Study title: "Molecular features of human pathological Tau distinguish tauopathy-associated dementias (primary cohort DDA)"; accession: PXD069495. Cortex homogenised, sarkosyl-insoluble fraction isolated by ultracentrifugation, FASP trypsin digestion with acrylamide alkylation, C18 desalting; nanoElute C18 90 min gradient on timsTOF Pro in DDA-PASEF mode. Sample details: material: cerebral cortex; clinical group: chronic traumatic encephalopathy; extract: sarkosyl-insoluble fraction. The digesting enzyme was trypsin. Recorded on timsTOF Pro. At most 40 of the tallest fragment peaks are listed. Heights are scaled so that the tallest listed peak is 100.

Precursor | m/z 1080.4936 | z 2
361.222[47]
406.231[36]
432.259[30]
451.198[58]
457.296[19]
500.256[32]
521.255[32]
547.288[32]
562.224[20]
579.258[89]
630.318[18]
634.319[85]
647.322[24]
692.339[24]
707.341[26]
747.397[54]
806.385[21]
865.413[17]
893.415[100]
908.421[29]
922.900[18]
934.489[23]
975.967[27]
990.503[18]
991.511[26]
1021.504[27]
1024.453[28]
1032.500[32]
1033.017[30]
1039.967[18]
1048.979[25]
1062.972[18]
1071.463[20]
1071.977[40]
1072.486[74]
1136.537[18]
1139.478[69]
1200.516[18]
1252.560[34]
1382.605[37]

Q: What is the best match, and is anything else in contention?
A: AMLTTFNEIDMSNIQEM(+15.99)R
Chance of being right: 99%

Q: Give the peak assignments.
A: 451.20 y3 | 500.26 b5-H2O | 562.22 y4-NH3 | 579.26 y4 | 647.32 b6-H2O | 692.34 y5 | 806.39 y6 | 893.42 y7 | 908.42 b8 | 922.90 y15++ | 1021.50 b9 | 1024.45 y8 | 1071.98 precursor-NH3++ | 1072.49 precursor-NH3++ 13C | 1136.54 b10 | 1139.48 y9 | 1252.56 y10

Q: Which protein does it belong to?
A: Dihydrolipoyllysine-residue succinyltransferase component of 2-oxoglutarate dehydrogenase complex, mitochondrial (DLST, P36957), residues 246 to 263.

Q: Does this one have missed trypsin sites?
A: No site was missed.